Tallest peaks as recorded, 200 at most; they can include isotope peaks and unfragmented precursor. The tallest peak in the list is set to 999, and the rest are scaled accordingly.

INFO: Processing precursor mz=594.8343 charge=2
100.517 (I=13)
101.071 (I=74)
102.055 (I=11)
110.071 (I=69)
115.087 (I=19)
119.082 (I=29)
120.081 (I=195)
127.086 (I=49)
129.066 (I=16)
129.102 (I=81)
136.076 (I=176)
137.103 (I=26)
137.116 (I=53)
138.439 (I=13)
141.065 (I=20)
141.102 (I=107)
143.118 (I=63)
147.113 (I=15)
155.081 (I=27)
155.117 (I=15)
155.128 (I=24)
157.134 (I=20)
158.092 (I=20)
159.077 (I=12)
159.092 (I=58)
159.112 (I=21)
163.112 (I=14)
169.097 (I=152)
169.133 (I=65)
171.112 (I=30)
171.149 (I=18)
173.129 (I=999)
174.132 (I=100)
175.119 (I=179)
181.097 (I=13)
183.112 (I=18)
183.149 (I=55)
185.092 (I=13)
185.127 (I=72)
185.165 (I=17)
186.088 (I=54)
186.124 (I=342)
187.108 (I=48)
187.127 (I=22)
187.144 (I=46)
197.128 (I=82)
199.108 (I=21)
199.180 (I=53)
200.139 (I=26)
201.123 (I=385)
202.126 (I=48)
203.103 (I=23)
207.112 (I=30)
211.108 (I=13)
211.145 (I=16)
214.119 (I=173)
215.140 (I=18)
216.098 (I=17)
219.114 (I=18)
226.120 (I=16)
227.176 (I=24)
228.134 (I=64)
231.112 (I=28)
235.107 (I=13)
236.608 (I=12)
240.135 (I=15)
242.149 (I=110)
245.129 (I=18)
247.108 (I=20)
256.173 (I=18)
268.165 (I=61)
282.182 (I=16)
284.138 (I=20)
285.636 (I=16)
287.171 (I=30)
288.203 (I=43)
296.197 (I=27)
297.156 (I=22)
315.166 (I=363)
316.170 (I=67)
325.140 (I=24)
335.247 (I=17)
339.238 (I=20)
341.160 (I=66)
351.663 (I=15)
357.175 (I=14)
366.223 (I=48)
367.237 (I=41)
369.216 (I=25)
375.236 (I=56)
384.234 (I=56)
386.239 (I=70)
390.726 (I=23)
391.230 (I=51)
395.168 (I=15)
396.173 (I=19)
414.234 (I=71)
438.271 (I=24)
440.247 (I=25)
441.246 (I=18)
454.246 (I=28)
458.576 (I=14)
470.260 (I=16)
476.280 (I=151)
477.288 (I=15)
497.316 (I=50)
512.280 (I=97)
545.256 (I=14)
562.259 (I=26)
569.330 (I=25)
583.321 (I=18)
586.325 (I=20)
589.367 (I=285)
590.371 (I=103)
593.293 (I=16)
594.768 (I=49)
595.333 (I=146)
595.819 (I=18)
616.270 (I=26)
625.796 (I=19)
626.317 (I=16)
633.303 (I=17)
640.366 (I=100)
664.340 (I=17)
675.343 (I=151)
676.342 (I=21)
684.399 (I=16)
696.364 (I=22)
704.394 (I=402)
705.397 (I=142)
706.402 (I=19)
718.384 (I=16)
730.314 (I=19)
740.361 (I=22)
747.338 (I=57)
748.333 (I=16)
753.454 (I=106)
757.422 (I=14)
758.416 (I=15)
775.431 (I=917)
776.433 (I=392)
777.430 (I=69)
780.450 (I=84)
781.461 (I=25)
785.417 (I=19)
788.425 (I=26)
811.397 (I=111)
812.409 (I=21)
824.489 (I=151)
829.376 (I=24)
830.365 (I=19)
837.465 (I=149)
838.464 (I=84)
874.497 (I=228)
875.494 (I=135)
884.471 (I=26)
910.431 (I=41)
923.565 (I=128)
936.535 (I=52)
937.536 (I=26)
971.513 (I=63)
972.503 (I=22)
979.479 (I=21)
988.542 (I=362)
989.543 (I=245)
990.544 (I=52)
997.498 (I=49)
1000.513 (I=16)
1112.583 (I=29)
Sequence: SLNVADLTSLR
Match confidence: near certain
Modifications: none | Calculated monoisotopic mass: 1187.6510 Da | Error: +2.6 ppm | Backbone bonds with an ion: 9 of 10 | Precursor neutral mass: 1187.654 Da | Residues the ladder does not order: S1-L2
Matched peaks:
m/z 143.12: int(VA-CO)
m/z 158.09: y1-NH3
m/z 171.11: int(VA)
m/z 173.13: a2
m/z 174.13: a2 13C
m/z 175.12: y1
m/z 183.11: b2-H2O
m/z 186.12: int(NV-CO)
m/z 187.13: int(NV-CO) 13C
m/z 187.14: int(LT-CO)
m/z 197.13: int(LT-H2O)
m/z 200.14: int(LN-CO)
m/z 201.12: b2
m/z 202.13: b2 13C
m/z 214.12: int(NV)
m/z 215.14: int(LT)
m/z 228.13: int(LN)
m/z 287.17: a3
m/z 288.20: y2
m/z 297.16: b3-H2O
m/z 315.17: b3
m/z 316.17: b3 13C
m/z 375.24: y3
m/z 386.24: a4
m/z 414.23: b4
m/z 476.28: y4
m/z 477.29: y4 13C
m/z 586.33: prec-NH3²⁺
m/z 589.37: y5
m/z 590.37: y5 13C
m/z 704.39: y6
m/z 705.40: y6 13C
m/z 706.40: y6 13C2
m/z 757.42: y7-H2O
m/z 775.43: y7
m/z 776.43: y7 13C
m/z 777.43: y7 13C2
m/z 874.50: y8
m/z 875.49: y8 13C
m/z 971.51: y9-NH3
m/z 988.54: y9
m/z 989.54: y9 13C
m/z 990.54: y9 13C2

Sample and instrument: The sample was sourced from Homo sapiens. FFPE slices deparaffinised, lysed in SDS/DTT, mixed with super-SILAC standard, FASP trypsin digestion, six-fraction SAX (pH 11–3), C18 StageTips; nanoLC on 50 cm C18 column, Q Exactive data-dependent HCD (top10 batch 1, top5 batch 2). Sample conditions: material: formalin-fixed paraffin-embedded tumor tissue; clinical group: diffuse large B-cell lymphoma; mixed: patient tumor and super-SILAC cell line standard; extract: tryptic peptides, strong anion exchange fractionation. Fragmentation technique: HCD.